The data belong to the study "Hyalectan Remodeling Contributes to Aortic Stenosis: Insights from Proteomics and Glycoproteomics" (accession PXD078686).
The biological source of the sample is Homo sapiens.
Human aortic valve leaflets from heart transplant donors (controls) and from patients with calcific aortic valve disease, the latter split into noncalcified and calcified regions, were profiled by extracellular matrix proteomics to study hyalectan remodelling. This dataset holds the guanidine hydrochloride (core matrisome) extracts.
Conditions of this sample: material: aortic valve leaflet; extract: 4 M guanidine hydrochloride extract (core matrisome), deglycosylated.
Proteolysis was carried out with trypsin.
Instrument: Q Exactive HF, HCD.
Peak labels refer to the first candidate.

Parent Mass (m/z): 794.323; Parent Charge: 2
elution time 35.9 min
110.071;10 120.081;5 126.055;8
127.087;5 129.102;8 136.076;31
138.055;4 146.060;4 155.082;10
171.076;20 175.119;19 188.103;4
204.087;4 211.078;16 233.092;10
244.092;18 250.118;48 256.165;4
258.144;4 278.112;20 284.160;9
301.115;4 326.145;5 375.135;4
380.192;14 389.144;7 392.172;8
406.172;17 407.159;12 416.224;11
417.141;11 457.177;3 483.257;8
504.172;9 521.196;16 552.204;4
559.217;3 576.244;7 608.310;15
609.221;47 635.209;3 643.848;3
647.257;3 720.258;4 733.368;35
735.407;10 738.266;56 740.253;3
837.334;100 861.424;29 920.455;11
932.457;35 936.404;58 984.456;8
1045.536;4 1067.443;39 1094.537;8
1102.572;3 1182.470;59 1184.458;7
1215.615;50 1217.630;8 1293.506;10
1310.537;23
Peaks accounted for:
y1 +R	175.119
y3 +GC[+57.0215]	392.172
y4 +C[+57.0215]	552.204
y5 +G	609.221
y6 +E	738.266
y7 +V	837.334
y8 +V	936.404
y9 +M	1067.443
y10 +D	1182.470
y11 +Q	1310.537
b2 +NY	278.112
b3 +Q	406.172
b4 +D	521.196
y6-H2O	720.258
y11-NH3	1293.506
y11-NH3++	647.257
b3-NH3	389.144
b4-NH3	504.172
b5-NH3	635.209
a2	250.118
internal QD	244.092
internal QDM	375.135
internal YQD	407.159
Y immonium	136.076
Ranked matches: {"NYQDMVVEGC[+57.0215]GC[+57.0215]R": "99%"}
Mods: carbamidomethylation on C10 and carbamidomethylation on C12; Molecular formula: C62H98N20O23S3; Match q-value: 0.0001; Protein: Bone morphogenetic protein 2 (BMP2, P12643); Protein positions: 384-396; Species: Homo sapiens; Neutral mass: 1586.631 Da; Order not fixed by the main ion series: N1-Y2, G11-C12